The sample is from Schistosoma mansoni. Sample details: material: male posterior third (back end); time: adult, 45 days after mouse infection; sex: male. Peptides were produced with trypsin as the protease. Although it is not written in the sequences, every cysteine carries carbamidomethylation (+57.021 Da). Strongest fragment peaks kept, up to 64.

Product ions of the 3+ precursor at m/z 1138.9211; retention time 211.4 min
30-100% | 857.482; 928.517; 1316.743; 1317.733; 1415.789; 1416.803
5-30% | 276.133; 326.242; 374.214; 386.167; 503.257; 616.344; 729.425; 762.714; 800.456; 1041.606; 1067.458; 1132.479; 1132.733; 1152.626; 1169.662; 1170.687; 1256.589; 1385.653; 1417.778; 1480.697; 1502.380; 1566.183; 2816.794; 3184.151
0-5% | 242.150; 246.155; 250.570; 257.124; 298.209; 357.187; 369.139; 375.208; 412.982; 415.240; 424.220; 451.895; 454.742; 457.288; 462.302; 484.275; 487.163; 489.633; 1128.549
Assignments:
* 246.155 = y2 +AR
* 374.214 = y3 +Q
* 503.257 = y4 +E
* 616.344 = y5 +L
* 729.425 = y6 +L
* 800.456 = y7 +A
* 857.482 = y8 +G
* 928.517 = y9 +A
* 1041.606 = y10 +L
* 1169.662 = y11 +Q
* 1316.743 = y12 +F
* 1415.789 = y13 +V
* 326.242 = b3 +ILV
* 457.288 = b4 +M
* 1385.653 = b12
* 357.187 = y3-17
* 1152.626 = y11-17
* 242.150 = QL internal
* 257.124 = QQ internal
* 276.133 = FQ internal
* 298.209 = ALL internal
* 386.167 = QQE internal
* 484.275 = LLEQ internal
* 1416.803 = y13+i
Likeliest peptide: ILVMASQQQEQEAGDGTNVVFQLAGALLEQAR [90%]
Molecular formula: C146H240N42O50S | Monoisotopic mass: 3413.7249 Da | Explained intensity: 74% | Cleavages seen: 15 of 31 | Species: Schistosoma mansoni | Order taken from the database: I1-V3, A5-E12, A13-V19, A31-R32